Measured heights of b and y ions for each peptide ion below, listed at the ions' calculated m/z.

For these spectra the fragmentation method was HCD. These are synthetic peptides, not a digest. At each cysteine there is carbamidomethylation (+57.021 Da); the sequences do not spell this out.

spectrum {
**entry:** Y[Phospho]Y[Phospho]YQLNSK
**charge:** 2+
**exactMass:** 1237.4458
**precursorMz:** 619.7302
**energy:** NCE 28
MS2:
147.11|38 y1
234.14|42 y2
348.19|68 y3
461.27|67 y4
487.07|100 b2
589.33|35 y5
650.13|27 b3
752.39|89 y6
778.19|17 b4
891.27|8 b5
995.42|30 y7
}

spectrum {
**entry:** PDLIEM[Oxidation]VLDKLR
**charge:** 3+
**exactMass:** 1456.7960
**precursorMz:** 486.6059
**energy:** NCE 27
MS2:
175.12|6 y1
208.65|5 y3^2
213.09|42 b2
266.17|2 y4^2
288.20|5 y2
322.71|8 y5^2
326.17|23 b3
372.24|3 y6^2
416.30|19 y3
439.26|8 b4
445.76|11 y7^2
510.28|33 y8^2
531.32|40 y4
566.82|45 y9^2
568.30|10 b5
623.37|72 y10^2
644.41|32 y5
680.88|100 y11^2
715.33|13 b6
743.48|12 y6
814.40|9 b7
890.51|4 y7
1019.56|9 y8
}

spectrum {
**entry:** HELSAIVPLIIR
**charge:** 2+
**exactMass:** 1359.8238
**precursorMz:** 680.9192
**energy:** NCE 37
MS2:
175.12|19 y1
267.11|92 b2
288.20|3 y2
380.19|10 b3
401.29|2 y3
467.22|4 b4
538.26|7 b5
611.42|31 y5
651.35|7 b6
710.49|21 y6
750.41|5 b7
823.58|22 y7
894.61|24 y8
960.55|2 b9
981.65|70 y9
1094.73|100 y10
1223.77|46 y11
}

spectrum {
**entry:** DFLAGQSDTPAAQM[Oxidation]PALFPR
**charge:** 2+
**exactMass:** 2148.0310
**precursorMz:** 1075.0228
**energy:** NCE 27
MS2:
175.12|4 y1
263.10|24 b2
272.17|52 y2
376.19|35 b3
419.24|46 y3
447.22|20 b4
504.25|10 b5
532.32|8 y4
603.36|2 y5
607.82|7 y11^2
632.30|15 b6
658.34|3 y12^2
700.41|56 y6
719.34|11 b7
823.40|5 y15^2
834.36|6 b8
847.45|20 y7
851.91|8 y16^2
887.43|7 y17^2
935.41|23 b9
943.98|7 y18^2
975.51|18 y8
1046.55|19 y9
1103.50|4 b11
1117.58|5 y10
1174.54|5 b12
1214.64|100 y11
1302.60|5 b13
1315.68|22 y12
1430.71|16 y13
1449.63|7 b14
1517.74|37 y14
1617.72|1 b16
1645.80|4 y15
1702.82|15 y16
1730.81|3 b17
1773.86|3 y17
1877.87|2 b18
}

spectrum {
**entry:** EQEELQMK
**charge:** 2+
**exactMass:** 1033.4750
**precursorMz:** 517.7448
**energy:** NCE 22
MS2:
147.11|25 y1
258.11|17 b2
278.15|55 y2
387.15|2 b3
389.19|19 y6^2
406.21|73 y3
453.22|7 y7^2
516.19|1 b4
519.30|81 y4
648.34|56 y5
757.34|1 b6
777.38|100 y6
}

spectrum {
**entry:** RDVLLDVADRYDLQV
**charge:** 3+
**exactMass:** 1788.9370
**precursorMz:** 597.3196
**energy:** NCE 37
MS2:
118.09|9 y1
272.14|3 b2
371.20|2 b3
484.29|13 b4
577.32|5 b10^2
597.37|10 b5
712.40|36 b6
716.36|100 b12^2
772.91|13 b13^2
811.47|4 b7
836.94|11 b14^2
979.48|3 y8
997.53|4 b9
}

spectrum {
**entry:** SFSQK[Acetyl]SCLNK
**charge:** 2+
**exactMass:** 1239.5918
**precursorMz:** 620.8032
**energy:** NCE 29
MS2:
147.11|17 y1
235.11|56 b2
261.16|30 y2
322.14|10 b3
374.24|13 y3
450.20|3 b4
460.24|9 y7^2
503.75|46 y8^2
534.27|19 y4
577.29|22 y9^2
621.30|100 y5
791.41|91 y6
867.37|2 b7
919.47|27 y7
980.45|3 b8
1006.50|88 y8
}

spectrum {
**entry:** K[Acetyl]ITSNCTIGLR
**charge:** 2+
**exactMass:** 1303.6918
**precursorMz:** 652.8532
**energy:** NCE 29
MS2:
175.12|14 y1
284.20|17 b2
288.20|1 y2
345.22|15 y3
385.24|11 b3
458.31|2 y4
559.36|3 y5
719.39|11 y6
833.43|13 y7
1021.51|100 y9
1134.59|9 y10
}

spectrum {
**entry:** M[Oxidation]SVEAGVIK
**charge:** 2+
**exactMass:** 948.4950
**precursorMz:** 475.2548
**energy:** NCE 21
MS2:
147.11|19 y1
235.07|58 b2
260.20|20 y2
334.14|33 b3
358.22|4 y7^2
359.27|4 y3
416.29|18 y4
463.19|8 b4
487.32|36 y5
534.22|3 b5
616.37|100 y6
690.31|8 b7
715.43|78 y7
802.47|36 y8
}

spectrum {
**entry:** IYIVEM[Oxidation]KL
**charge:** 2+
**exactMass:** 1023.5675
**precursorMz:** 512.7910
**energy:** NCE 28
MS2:
132.10|23 y1
260.20|5 y2
277.15|82 b2
374.72|4 y6^2
390.24|10 b3
407.23|13 y3
536.27|18 y4
635.34|56 y5
748.43|100 y6
911.49|34 y7
}

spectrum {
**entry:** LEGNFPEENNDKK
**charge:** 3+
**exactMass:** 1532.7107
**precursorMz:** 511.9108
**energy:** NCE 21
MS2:
243.13|24 b2
275.21|4 y2
374.19|1 y6^2
414.20|1 b4
487.23|9 y8^2
560.77|5 y9^2
561.27|6 b5
617.79|2 y10^2
646.30|100 y11^2
710.82|32 y12^2
747.36|1 y6
973.46|5 y8
}

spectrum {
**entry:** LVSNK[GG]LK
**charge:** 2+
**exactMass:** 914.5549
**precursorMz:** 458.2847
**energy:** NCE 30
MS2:
147.11|14 y1
213.16|16 b2
260.20|6 y2
401.74|4 y6^2
502.33|14 y3
616.38|5 y4
656.37|2 b5
703.41|100 y5
802.48|21 y6
}

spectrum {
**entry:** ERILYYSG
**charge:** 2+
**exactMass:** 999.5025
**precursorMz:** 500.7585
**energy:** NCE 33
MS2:
163.07|49 y2
286.15|11 b2
326.13|8 y3
399.24|8 b3
489.20|1 y4
512.32|44 b4
675.38|100 b5
838.45|41 b6
}